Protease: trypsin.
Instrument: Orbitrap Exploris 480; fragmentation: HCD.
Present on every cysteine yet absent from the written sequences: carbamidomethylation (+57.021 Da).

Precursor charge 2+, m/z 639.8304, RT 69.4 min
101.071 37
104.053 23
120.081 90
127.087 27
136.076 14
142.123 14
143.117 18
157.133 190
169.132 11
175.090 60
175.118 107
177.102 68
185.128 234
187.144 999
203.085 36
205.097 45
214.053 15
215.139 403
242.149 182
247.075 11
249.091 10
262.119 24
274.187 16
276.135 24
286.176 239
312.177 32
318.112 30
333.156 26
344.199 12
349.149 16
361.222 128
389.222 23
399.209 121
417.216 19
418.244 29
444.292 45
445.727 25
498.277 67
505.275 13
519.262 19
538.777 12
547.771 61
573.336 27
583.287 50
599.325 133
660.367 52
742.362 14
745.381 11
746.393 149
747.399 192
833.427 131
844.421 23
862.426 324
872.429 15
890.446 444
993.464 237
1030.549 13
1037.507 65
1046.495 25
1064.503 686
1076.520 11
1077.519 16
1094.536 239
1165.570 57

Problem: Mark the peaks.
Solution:
- 175.118: y1 +R
- 312.177: y2 +H
- 399.209: y3 +S
- 498.277: y4 +V
- 599.325: y5 +T
- 746.393: y6 +F
- 833.427: y7 +S
- 417.216: y7^2
- 890.446: y8 +G
- 445.727: y8^2
- 1037.507: y9 +F
- 519.262: y9^2
- 1094.536: y10 +G
- 547.771: y10^2
- 1165.570: y11 +A
- 583.287: y11^2
- 185.128: b2 +LA
- 242.149: b3 +G
- 389.222: b4 +F
- 872.429: y8-H2O
- 1076.520: y10-H2O
- 157.133: a2
- 361.222: a4
- 262.119: internal GFG
- 276.135: internal AGF
- 333.156: internal AGFG
- 349.149: internal GFGS
- 120.081: F immonium

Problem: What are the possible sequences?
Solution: LAGFGSFTVSHR (confidence 99%)

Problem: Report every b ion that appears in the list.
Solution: b2, b3 and b4.